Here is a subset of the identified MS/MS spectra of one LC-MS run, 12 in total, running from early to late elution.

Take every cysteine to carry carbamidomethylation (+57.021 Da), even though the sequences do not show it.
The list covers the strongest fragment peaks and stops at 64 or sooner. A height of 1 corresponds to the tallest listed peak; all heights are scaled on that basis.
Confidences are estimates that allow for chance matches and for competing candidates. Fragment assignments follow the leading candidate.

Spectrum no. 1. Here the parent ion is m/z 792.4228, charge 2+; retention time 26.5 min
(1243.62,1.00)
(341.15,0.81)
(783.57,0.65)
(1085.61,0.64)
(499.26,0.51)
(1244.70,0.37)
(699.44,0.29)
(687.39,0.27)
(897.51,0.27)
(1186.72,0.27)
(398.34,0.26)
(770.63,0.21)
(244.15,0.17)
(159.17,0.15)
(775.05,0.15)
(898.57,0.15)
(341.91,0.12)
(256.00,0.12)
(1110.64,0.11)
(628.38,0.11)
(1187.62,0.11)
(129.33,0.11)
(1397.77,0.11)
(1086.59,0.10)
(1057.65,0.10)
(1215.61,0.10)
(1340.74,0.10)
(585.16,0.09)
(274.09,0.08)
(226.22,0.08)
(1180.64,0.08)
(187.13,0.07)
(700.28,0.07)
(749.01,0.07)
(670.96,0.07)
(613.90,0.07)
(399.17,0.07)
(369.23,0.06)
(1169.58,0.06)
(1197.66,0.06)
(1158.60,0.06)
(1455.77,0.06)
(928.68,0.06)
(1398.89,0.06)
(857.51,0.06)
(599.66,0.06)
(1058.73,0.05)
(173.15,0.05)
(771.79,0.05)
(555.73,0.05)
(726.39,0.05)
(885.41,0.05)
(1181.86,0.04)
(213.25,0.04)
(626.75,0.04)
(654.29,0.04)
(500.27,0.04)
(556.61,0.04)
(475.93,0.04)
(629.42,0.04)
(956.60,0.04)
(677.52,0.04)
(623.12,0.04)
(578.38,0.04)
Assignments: 244.15 y2+ +PK | 341.15 y3+ +P | 398.34 y4+ +G | 499.26 y5+ +T | 628.38 y6+ +E | 699.44 y7+ +A | 897.51 y9+ +PT | 1110.64 y11+ +GR | 1197.66 y12+ +S | 1397.77 y14+ +SL | 749.01 y15++ +V | 187.13 b2+ +SV | 274.09 b3+ +S | 687.39 b7+ | 885.41 b9+ +PT | 956.60 b10+ +A | 1085.61 b11+ +E | 1186.72 b12+ +T | 1243.62 b13+ +G | 1340.74 b14+ +P | 670.96 b14++ | 226.22 y2-H2O+ | 1180.64 y12-NH3+ | 369.23 b4-H2O+ | 1169.58 b12-NH3+ | 159.17 a2+ | 857.51 a9+ | 1057.65 a11+ | 1158.60 a12+ | 1215.61 a13+ | 783.57 p-H2O++ | 399.17 y4+ 13C | 500.27 y5+ 13C | 629.42 y6+ 13C | 700.28 y7+ 13C | 898.57 y9+ 13C | 1086.59 b11+ 13C | 1187.62 b12+ 13C | 1244.70 b13+ 13C | 1398.89 y14+ 13C
Best candidate: SVSLSGRPTAETGPPK
Chance of being right: 99%
Matched intensity: 82%; Cleavages seen: 12 of 15

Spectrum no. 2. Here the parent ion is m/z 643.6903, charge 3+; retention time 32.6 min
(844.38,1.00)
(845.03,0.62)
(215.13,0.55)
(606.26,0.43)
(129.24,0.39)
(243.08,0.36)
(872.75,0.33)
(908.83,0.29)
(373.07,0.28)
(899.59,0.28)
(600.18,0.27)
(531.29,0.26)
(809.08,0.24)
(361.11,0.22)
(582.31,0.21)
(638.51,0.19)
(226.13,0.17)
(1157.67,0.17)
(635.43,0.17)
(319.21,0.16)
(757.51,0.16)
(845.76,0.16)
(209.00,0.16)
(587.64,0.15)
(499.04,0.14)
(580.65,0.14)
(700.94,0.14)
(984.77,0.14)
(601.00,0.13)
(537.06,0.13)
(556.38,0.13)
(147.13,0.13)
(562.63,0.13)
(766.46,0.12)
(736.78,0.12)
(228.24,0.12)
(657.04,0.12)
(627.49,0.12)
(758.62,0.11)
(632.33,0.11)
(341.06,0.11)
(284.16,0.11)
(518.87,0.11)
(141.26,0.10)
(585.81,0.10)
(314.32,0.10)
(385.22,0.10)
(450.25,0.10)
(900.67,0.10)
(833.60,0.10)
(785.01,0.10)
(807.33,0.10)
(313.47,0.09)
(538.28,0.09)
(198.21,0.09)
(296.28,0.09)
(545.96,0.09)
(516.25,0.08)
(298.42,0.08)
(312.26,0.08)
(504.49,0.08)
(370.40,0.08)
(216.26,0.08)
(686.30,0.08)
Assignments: 147.13 y1+ +K | 319.21 y3+ +TA | 531.29 y5+ +PD | 757.51 y7+ +II | 984.77 y10+ +GGI | 844.38 y16++ | 908.83 y17++ +E | 606.26 y17+++ | 243.08 b2+ +IE | 129.24 y1-H2O+ | 312.26 b3-H2O+ | 215.13 a2+
Best candidate: IESEEKTKGGIIIPDTAK
Chance of being right: 90%
Matched intensity: 34%; Cleavages seen: 7 of 17

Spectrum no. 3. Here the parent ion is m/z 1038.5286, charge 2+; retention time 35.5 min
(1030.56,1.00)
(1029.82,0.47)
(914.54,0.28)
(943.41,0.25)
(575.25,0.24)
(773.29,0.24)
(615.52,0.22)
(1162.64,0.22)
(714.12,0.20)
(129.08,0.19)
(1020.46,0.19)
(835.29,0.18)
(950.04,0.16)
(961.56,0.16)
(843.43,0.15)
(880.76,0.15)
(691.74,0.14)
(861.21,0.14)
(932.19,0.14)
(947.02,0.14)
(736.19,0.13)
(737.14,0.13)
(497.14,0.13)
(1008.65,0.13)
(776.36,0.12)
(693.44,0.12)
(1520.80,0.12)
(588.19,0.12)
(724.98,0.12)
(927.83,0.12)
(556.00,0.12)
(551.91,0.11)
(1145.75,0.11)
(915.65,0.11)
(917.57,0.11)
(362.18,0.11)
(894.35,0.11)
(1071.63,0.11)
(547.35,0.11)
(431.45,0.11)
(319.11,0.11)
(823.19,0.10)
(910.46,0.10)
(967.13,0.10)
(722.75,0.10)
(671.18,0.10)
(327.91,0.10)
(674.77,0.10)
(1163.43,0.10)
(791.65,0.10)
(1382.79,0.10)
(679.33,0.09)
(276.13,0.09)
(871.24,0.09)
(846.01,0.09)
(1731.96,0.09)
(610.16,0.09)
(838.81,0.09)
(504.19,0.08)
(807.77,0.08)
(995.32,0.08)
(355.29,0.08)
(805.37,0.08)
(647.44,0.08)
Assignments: 914.54 y8+ | 932.19 y16++ | 910.46 b8+ | 1162.64 b10+ +HD | 1731.96 b15+ | 129.08 a1+ | 1029.82 p-H2O++ | 915.65 y8+ 13C
Best candidate: RGFNNIHAHDLNEVNLGR
Chance of being right: 90%
Matched intensity: 17%; Cleavages seen: 4 of 17

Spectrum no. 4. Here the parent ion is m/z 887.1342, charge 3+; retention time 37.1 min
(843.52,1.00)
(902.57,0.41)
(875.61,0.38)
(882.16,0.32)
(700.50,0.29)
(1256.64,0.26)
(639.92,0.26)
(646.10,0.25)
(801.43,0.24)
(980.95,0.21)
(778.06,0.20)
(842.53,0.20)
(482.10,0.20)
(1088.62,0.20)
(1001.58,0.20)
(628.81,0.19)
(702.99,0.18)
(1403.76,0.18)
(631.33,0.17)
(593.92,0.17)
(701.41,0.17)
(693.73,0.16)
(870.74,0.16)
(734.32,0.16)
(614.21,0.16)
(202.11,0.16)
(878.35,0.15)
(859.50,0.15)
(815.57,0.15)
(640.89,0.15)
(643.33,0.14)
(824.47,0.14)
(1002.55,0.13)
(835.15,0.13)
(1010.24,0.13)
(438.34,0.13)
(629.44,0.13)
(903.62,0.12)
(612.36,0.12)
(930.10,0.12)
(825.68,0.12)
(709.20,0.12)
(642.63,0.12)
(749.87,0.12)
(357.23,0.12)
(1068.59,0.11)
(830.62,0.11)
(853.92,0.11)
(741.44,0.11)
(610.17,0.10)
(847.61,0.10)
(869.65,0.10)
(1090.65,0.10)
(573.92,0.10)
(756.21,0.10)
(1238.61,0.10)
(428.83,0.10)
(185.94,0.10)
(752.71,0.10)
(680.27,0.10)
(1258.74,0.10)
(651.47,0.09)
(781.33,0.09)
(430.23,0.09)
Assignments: 643.33 y6+ | 700.50 y7+ +G | 801.43 y8+ +T | 902.57 y9+ +T | 1001.58 y10+ +V | 1256.64 y13+ +PAS | 628.81 y13++ | 835.15 y17++ | 1403.76 b13+ | 930.10 b18++ | 430.23 y4-NH3+ | 843.52 y25-H2O+++ or y25-NH3+++ | 1088.62 y11+ or b10+ | 701.41 y7+ 13C | 903.62 y9+ 13C | 1002.55 y10+ 13C
Best candidate: NAPVRPKDLPNSNPASVTTGPVQGSR
Chance of being right: 90%
Matched intensity: 36%; Cleavages seen: 7 of 25

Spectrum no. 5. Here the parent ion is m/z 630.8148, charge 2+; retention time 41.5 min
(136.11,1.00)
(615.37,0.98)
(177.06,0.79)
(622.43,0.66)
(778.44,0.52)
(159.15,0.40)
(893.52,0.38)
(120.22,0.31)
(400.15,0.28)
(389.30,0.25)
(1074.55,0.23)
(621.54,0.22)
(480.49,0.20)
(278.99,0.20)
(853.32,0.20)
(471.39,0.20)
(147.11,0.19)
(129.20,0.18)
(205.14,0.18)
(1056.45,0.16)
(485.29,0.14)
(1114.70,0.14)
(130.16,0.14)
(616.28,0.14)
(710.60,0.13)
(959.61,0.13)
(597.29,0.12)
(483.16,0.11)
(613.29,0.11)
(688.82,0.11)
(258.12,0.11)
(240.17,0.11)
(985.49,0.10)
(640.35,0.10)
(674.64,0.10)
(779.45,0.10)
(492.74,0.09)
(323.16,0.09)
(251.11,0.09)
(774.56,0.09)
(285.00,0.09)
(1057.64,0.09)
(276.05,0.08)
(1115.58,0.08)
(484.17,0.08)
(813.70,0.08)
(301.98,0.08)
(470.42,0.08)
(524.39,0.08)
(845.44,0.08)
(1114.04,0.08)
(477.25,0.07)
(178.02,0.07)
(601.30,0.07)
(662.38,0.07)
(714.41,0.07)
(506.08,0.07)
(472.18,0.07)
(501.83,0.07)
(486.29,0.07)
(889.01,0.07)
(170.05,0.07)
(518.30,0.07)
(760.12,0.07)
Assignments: 147.11 y1+ +K | 276.05 y2+ +E | 389.30 y3+ +L | 518.30 y4+ +E | 674.64 y5+ +R | 959.61 y8+ +DAV | 480.49 y8++ | 1074.55 y9+ +D | 301.98 b2+ +WD | 985.49 b8+ | 1114.70 b9+ +E | 129.20 y1-H2O+ | 258.12 y2-H2O+ | 470.42 b4-H2O+ | 1115.58 b9+ 13C
Best candidate: WDDAVRELEK
Chance of being right: 99%
Matched intensity: 17%; Cleavages seen: 7 of 9

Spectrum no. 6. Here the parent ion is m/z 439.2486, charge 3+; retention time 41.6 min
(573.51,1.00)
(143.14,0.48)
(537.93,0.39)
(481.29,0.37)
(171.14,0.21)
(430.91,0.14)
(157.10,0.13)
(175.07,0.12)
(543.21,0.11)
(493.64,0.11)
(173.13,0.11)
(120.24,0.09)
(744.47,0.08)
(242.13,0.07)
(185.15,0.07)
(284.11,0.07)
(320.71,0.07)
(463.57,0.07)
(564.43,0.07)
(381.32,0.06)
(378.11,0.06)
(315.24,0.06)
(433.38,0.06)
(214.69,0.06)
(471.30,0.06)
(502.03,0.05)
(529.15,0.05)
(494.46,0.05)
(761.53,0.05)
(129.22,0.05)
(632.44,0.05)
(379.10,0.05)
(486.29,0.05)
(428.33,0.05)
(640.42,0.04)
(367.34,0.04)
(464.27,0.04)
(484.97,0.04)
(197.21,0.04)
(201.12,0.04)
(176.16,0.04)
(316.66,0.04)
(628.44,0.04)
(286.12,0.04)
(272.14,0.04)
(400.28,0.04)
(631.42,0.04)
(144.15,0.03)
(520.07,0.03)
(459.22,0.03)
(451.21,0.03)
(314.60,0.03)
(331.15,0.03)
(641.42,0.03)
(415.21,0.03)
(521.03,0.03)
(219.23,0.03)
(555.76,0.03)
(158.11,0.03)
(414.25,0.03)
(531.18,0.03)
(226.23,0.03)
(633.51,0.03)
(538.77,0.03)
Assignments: 175.07 y1+ +R | 331.15 y2+ +R | 632.44 y5+ +EAT | 761.53 y6+ +E | 430.91 y7++ +V | 481.29 y8++ +T | 537.93 y9++ +L | 573.51 y10++ +A | 171.14 b2+ +GL | 242.13 b3+ +A | 493.64 b10++ | 157.10 y1-H2O+ | 143.14 a2+
Best candidate: GLALTVEEATRR
Chance of being right: 99%
Matched intensity: 56%; Cleavages seen: 8 of 11

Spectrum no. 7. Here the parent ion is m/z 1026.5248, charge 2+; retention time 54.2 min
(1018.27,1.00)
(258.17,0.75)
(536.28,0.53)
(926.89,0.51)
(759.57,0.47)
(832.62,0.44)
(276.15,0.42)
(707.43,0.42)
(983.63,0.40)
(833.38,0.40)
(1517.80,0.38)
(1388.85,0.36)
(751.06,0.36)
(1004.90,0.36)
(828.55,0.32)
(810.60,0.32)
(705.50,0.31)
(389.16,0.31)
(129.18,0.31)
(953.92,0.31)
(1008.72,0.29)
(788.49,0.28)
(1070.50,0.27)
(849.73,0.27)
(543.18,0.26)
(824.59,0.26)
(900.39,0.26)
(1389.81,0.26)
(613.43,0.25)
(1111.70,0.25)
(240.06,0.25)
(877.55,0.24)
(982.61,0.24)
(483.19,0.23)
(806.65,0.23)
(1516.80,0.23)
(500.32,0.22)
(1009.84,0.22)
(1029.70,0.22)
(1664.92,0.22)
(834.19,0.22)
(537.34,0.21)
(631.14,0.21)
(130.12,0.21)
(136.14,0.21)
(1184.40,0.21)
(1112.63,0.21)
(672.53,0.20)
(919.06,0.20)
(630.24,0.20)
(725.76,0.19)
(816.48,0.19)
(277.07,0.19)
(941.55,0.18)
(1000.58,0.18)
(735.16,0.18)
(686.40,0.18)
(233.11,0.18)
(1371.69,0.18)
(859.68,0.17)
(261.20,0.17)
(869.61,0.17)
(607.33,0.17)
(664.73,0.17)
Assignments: 276.15 y2+ +EK | 389.16 y3+ +I | 536.28 y4+ +F | 941.55 y7+ +NYQ | 1070.50 y8+ +E | 926.89 y16++ | 258.17 b3+ +TVG | 543.18 b5+ +ER | 982.61 b10+ | 1111.70 b11+ +E | 613.43 b12++ +N | 1516.80 b14+ +YQ | 832.62 b15++ +F | 953.92 b17++ +IE | 129.18 y1-H2O+ | 824.59 y14-H2O++ | 240.06 b3-H2O+ | 1371.69 b13-NH3+ | 136.14 immonium Y | 537.34 y4+ 13C | 1112.63 b11+ 13C
Best candidate: TVGERGPATLENYQFIEK
Chance of being right: 99%
Matched intensity: 36%; Cleavages seen: 10 of 17

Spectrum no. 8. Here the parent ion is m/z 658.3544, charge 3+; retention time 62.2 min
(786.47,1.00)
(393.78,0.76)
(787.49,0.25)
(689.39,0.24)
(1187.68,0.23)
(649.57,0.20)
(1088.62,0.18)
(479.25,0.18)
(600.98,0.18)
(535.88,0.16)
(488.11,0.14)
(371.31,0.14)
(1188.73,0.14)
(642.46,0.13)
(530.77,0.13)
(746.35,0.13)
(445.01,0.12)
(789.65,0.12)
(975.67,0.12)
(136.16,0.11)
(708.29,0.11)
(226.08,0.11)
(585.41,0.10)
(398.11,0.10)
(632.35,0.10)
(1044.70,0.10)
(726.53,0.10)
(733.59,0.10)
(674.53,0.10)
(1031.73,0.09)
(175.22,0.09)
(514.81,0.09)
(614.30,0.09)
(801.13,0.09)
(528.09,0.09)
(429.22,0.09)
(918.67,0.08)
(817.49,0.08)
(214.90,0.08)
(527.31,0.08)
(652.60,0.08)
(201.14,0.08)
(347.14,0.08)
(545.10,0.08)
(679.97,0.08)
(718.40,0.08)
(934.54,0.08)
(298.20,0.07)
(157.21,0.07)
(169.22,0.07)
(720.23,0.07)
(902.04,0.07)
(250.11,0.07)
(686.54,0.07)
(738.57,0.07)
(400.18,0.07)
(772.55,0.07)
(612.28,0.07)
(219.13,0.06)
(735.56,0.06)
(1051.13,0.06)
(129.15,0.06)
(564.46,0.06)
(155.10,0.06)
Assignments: 175.22 y1+ +R | 347.14 y3+ +TA | 632.35 y6+ +AVD | 689.39 y7+ +G | 786.47 y8+ +P | 393.78 y8++ | 801.13 y15++ | 902.04 y17++ +SD | 975.67 b9+ | 1088.62 b10+ +I | 545.10 b10++ | 1187.68 b11+ +V | 157.21 y1-H2O+ | 479.25 b9-H2O++ | 535.88 b10-H2O++ | 585.41 b11-H2O++ | 652.60 p-H2O+++ | 787.49 y8+ 13C | 1188.73 b11+ 13C
Best candidate: LGSDPTRFTIVPGAVDTAR
Chance of being right: 99%
Matched intensity: 49%; Cleavages seen: 9 of 18

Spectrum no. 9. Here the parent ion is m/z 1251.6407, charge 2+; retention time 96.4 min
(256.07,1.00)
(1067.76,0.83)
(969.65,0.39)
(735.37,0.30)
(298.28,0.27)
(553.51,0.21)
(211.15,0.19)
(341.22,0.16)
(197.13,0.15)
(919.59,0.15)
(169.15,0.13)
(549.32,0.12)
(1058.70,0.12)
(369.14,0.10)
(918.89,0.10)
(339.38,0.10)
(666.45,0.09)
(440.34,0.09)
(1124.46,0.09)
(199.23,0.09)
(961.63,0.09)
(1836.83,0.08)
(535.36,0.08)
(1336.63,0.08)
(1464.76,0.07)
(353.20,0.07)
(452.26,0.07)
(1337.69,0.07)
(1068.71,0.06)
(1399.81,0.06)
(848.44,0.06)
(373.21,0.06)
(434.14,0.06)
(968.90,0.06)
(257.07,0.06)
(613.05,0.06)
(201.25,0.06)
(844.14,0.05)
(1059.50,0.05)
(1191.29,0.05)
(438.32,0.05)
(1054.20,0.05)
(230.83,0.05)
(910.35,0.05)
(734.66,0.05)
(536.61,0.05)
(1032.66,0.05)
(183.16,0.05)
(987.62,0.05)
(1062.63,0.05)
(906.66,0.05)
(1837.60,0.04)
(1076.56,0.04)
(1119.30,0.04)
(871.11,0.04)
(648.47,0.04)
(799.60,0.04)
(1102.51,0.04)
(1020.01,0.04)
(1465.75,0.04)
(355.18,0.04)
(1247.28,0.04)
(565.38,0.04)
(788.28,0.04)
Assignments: 434.14 y4+ | 549.32 y5+ +D | 735.37 y6+ +W | 848.44 y7+ +I | 961.63 y8+ +L | 1062.63 y9+ +T | 1336.63 y11+ +NC | 1464.76 y12+ +Q | 1836.83 y15+ +PFQ | 918.89 y15++ | 969.65 y16++ +T | 1067.76 y18++ +PV | 1124.46 y19++ +I | 256.07 b3+ +AAI | 369.14 b4+ +I | 565.38 b6+ +PV | 666.45 b7+ +T | 1058.70 y18-H2O++ | 648.47 b7-H2O+ | 341.22 a4+ | 438.32 a5+ | 1337.69 y11+ 13C | 1465.75 y12+ 13C
Best candidate: AAIIPVTPFQQNCTLIWDDATK
Chance of being right: 99%
Matched intensity: 57%; Cleavages seen: 12 of 21

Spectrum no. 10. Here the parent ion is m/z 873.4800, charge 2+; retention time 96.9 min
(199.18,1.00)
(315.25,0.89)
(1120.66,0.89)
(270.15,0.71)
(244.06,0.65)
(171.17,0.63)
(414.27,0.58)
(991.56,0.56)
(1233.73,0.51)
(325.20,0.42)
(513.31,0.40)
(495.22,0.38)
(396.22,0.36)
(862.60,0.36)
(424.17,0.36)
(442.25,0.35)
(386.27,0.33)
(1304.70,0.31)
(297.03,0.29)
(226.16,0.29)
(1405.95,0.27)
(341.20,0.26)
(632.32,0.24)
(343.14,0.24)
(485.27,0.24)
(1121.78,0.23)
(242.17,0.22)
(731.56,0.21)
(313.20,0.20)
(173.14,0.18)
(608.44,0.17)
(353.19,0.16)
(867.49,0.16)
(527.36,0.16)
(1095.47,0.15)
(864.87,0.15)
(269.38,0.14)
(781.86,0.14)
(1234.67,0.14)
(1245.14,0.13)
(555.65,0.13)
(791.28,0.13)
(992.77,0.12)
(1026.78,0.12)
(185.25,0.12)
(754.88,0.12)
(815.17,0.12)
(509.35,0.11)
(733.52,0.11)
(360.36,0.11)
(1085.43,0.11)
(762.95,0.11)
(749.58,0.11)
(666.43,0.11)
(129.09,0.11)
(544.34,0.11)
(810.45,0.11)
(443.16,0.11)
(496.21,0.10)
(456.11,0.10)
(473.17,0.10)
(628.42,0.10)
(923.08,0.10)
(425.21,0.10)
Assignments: 244.06 y2+ +PK | 315.25 y3+ +A | 386.27 y4+ +A | 485.27 y5+ +V | 632.32 y6+ +F | 731.56 y7+ +V | 862.60 y8+ +M | 991.56 y9+ +E | 1120.66 y10+ +E | 1233.73 y11+ +I | 1304.70 y12+ +A | 199.18 b2+ +VV | 270.15 b3+ +A | 341.20 b4+ +A | 442.25 b5+ +T | 513.31 b6+ +A | 129.09 y1-H2O+ | 226.16 y2-H2O+ | 495.22 b6-H2O+ | 608.44 b7-H2O+ | 171.17 a2+ | 242.17 a3+ | 313.20 a4+ | 414.27 a5+ | 443.16 b5+ 13C | 496.21 b6-H2O+ 13C | 1121.78 y10+ 13C | 1234.67 y11+ 13C
Best candidate: VVAATAIEEMVFVAAPK
Chance of being right: 99%
Matched intensity: 66%; Cleavages seen: 14 of 16

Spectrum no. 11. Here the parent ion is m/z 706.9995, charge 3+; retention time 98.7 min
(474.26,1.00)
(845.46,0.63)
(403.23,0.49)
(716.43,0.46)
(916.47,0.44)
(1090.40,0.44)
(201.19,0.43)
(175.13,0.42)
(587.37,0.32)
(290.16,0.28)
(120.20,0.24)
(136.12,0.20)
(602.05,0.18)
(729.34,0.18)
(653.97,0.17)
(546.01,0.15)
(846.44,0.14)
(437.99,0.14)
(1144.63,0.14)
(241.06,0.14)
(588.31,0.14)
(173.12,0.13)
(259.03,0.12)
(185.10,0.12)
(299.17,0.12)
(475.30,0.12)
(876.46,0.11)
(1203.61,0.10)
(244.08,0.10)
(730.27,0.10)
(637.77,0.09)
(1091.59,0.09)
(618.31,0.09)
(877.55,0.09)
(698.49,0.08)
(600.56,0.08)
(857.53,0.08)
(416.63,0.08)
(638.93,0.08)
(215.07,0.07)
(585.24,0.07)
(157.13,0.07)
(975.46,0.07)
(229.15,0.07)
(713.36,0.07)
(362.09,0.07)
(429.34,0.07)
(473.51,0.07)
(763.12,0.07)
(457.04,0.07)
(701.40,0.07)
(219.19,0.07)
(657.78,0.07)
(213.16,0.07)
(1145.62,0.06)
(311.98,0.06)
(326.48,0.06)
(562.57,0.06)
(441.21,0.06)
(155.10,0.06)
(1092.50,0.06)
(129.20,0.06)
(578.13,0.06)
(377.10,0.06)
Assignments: 175.13 y1+ +R | 290.16 y2+ +D | 403.23 y3+ +I | 474.26 y4+ +A | 587.37 y5+ +L | 716.43 y6+ +E | 845.46 y7+ +E | 916.47 y8+ +A | 1144.63 y10+ +DI | 441.21 b4+ | 729.34 b6+ +CQ | 876.46 b7+ +F | 975.46 b8+ +V | 1090.40 b9+ +D | 546.01 b9++ | 1203.61 b10+ +I | 637.77 b11++ +A | 157.13 y1-H2O+ | 698.49 y6-H2O+ | 299.17 a2+ | 120.20 immonium F | 136.12 immonium Y | 475.30 y4+ 13C | 588.31 y5+ 13C | 730.27 b6+ 13C | 846.44 y7+ 13C | 1091.59 b9+ 13C | 1145.62 y10+ 13C
Best candidate: YYGGCQFVDIAEELAIDR
Chance of being right: 99%
Matched intensity: 66%; Cleavages seen: 13 of 17

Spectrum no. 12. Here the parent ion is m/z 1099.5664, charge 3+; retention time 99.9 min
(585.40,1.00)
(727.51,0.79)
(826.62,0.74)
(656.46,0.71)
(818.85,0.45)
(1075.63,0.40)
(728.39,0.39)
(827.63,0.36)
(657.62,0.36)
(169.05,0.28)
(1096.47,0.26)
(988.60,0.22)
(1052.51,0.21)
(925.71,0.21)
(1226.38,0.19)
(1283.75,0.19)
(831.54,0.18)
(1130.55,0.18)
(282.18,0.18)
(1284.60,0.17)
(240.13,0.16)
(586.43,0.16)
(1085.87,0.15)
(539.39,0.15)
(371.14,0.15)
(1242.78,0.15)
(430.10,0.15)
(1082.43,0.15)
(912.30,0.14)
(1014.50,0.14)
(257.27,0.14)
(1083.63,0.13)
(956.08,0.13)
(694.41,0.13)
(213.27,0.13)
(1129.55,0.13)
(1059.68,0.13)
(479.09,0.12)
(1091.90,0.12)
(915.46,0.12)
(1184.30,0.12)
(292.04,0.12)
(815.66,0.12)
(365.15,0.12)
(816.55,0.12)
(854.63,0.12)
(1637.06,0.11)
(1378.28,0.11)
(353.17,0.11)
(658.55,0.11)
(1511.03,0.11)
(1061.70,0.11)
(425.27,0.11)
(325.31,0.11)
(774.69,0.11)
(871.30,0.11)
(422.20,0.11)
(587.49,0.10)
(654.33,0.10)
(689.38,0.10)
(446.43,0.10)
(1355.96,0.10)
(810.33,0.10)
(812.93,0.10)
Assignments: 585.40 y5+ | 656.46 y6+ +A | 727.51 y7+ +A | 826.62 y8+ +V | 925.71 y9+ +V | 1283.75 y13+ | 818.85 y17++ | 915.46 b9+ | 1014.50 b10+ +V | 1129.55 b11+ +D | 1242.78 b12+ +I | 257.27 y2-NH3+ | 1075.63 y21-H2O++ | 586.43 y5+ 13C | 657.62 y6+ 13C | 728.39 y7+ 13C | 827.63 y8+ 13C | 1284.60 y13+ 13C
Best candidate: LGGACDLEVVDIYQQPALAGEDGVVAAPTLVR
Chance of being right: 90%
Matched intensity: 51%; Cleavages seen: 11 of 31

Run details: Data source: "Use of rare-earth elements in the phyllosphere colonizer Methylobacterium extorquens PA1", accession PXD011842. The origin of the sample is Methylorubrum extorquens PA1. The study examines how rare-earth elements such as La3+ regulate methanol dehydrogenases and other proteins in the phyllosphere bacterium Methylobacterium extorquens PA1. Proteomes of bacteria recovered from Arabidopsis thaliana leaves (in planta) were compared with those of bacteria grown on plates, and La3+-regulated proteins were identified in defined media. Experimental condition: strain: PA1; material: bacterial cells. Protein digestion was performed with trypsin. Spectra from Orbitrap Fusion, fragmentation method HCD. MS2 resolution: low (0.5 m/z tolerance).